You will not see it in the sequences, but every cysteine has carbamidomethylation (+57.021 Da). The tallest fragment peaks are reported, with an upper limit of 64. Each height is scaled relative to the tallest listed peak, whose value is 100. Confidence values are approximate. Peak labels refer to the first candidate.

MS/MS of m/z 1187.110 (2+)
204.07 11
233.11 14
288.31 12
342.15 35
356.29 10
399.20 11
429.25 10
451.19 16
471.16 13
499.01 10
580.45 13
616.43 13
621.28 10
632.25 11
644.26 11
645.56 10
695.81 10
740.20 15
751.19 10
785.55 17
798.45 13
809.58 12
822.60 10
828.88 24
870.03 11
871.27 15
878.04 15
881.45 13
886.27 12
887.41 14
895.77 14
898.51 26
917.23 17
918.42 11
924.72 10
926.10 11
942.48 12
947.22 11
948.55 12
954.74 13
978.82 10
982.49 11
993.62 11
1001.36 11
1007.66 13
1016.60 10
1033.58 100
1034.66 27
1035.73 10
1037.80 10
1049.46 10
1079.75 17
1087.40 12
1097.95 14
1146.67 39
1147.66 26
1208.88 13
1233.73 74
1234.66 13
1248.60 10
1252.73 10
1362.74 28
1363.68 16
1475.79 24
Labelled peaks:
* 288.31 = y2 +LR
* 451.19 = y3 +Y
* 580.45 = y4 +E
* 822.60 = y6 +EI
* 1033.58 = y8 +PN
* 1146.67 = y9 +L
* 1233.73 = y10 +S
* 1362.74 = y11 +E
* 1475.79 = y12 +L
* 895.77 = y15^2 +ENA
* 342.15 = b3 +ILD
* 898.51 = b8
* 881.45 = b8-NH3
* 993.62 = b9-H2O
* 1016.60 = y17^2 or y8-NH3
* 1034.66 = y8+i
* 1147.66 = y9+i
* 1234.66 = y10+i
* 1363.68 = y11+i
Sequences that fit:
#1 ILDLEENALESLPNEIEYLR, firm
Mods: none
Elemental formula: C105H169N25O37
Theoretical neutral mass: 2372.2111 Da
Backbone bonds with an ion: 11 of 19
Neutral mass: 2372.205 Da

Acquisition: Taxon: Exaiptasia diaphana. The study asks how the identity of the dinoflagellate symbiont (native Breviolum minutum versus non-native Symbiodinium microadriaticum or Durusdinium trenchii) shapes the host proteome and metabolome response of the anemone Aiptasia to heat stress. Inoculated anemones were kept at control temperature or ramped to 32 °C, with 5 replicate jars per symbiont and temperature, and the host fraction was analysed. The sample was digested using trypsin. Spectra from Orbitrap Fusion Lumos, fragmentation method HCD. MS2 resolution: low (0.5 m/z tolerance).